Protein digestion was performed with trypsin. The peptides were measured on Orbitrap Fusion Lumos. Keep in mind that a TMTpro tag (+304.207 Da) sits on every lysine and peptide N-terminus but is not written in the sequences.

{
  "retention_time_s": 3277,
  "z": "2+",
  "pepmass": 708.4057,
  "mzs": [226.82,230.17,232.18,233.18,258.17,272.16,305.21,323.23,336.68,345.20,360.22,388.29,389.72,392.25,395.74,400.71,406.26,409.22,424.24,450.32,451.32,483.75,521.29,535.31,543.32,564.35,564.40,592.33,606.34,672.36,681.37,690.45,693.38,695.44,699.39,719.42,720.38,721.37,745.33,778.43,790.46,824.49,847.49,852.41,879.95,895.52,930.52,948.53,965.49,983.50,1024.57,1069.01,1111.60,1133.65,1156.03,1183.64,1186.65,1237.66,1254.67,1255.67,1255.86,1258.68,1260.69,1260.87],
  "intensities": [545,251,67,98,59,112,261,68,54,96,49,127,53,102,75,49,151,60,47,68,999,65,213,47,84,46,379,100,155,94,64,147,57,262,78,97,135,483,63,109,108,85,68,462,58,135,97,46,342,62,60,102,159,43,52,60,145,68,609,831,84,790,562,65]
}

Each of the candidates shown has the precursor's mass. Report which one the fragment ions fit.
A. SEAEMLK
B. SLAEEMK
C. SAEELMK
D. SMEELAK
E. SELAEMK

The peptide is SEAEMLK (A). b and y ion matches: 12 for A, 4 for B, 8 for C, 4 for D and 6 for E.

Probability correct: 0.99
Fragment matches: 305.21 is cleaved tag, 392.25 is b1, 451.32 is y1, 521.29 is b2, 564.40 is y2, 592.33 is b3, 693.38 is a4, 695.44 is y3, 721.37 is b4, 824.49 is y4, 852.41 is b5, 895.52 is y5, 965.49 is b6, 1024.57 is y6